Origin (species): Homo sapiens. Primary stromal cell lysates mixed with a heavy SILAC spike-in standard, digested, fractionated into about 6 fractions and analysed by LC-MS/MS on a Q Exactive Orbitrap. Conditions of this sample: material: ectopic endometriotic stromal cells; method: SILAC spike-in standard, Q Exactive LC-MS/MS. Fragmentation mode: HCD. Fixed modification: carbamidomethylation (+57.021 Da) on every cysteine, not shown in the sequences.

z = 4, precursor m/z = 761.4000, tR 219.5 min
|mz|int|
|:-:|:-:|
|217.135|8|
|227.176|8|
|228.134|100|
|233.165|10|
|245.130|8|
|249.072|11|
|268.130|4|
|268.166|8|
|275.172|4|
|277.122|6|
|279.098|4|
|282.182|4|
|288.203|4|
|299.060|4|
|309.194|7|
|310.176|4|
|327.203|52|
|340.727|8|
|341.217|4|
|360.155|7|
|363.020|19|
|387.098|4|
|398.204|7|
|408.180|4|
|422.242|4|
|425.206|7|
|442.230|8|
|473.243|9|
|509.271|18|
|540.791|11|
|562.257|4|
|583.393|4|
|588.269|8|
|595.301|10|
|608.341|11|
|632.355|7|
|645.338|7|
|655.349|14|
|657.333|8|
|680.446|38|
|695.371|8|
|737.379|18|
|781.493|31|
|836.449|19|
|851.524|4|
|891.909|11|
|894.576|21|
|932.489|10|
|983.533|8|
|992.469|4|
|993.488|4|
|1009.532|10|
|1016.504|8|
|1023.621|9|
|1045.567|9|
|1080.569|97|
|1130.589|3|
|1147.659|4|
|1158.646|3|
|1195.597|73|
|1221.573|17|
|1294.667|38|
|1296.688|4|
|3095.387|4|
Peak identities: 275.172 (y3 +AGK); 422.242 (y4 +F); 509.271 (y5 +S); 608.341 (y6 +V); 737.379 (y7 +E); 836.449 (y8 +V); 983.533 (y9 +F); 1080.569 (y10 +P); 540.791 (y10++); 1195.597 (y11 +D); 1294.667 (y12 +V); 695.371 (y13-H2O++); 327.203 (internal-NLV); 360.155 (internal-DPF); 442.230 (internal-NLVD)
Shortlist:
* NVKQIFGFESN(deam)KKNLVDPFVEVSFAGK [0.30]
* NVKQIFGFESNKKN(deam)LVDPFVEVSFAGK [0.20]
* NVKQ(deam)IFGFESNKKNLVDPFVEVSFAGK [0.15]
* N(deam)VKQIFGFESNKKNLVDPFVEVSFAGK [0.15]
* other [0.20]
From protein: Dysferlin (DYSF, O75923); Location: 401-427; Precursor neutral mass: 3041.571 Da